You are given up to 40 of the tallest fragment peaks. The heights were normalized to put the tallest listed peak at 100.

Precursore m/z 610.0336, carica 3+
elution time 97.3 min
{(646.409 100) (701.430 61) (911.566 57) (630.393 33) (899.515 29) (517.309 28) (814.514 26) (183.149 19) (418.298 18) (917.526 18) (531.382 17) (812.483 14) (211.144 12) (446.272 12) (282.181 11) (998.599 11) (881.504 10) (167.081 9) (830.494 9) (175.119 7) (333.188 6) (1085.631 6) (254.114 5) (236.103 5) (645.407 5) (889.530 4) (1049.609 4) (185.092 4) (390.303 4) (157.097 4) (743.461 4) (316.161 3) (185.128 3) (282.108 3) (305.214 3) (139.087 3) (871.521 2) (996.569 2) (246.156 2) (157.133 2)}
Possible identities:
#1 (tmtpro)-LLDPSSPLALALSAR (99%)
Mods: a TMTpro tag on the N-terminus; Formula: C76[13C]7H143N19[15N]2O24; Theoretical neutral mass: 1827.0790 Da; Precursor mass error: -0.0 ppm; Bonds covered: 14 of 14; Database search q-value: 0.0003; Measured neutral mass: 1827.079 Da; Residues the ladder does not order: none
Ion assignments: 175.119 is y1, 246.156 is y2, 333.188 is y3, 446.272 is y4, 517.309 is y5, 630.393 is y6, 701.430 is y7, 814.514 is y8, 911.566 is y9, 998.599 is y10, 1085.631 is y11, 418.298 is b1, 531.382 is b2, 646.409 is b3, 743.461 is b4, 830.494 is b5, 917.526 is b6, 316.161 is y3-NH3, 812.483 is b5-H2O, 899.515 is b6-H2O, 996.569 is b7-H2O, 390.303 is a1, 889.530 is a6, 157.097 is int(PS-CO), 157.133 is int(LA-CO), 167.081 is int(PS-H2O), 183.149 is int(PL-CO), 185.092 is int(PS), 185.128 is int(LA), 211.144 is int(PL), 282.181 is int(PLA), 305.214 is tag ion

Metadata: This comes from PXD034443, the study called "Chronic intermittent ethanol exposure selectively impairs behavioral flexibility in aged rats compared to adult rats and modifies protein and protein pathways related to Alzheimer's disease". Species: Rattus norvegicus. Sample details: material: hippocampus; time: young adult (8 weeks old at start); tmt mix: ethanol gavage and water gavage rats; fraction: 20. Cleaved with trypsin. Data were collected on Q Exactive HF.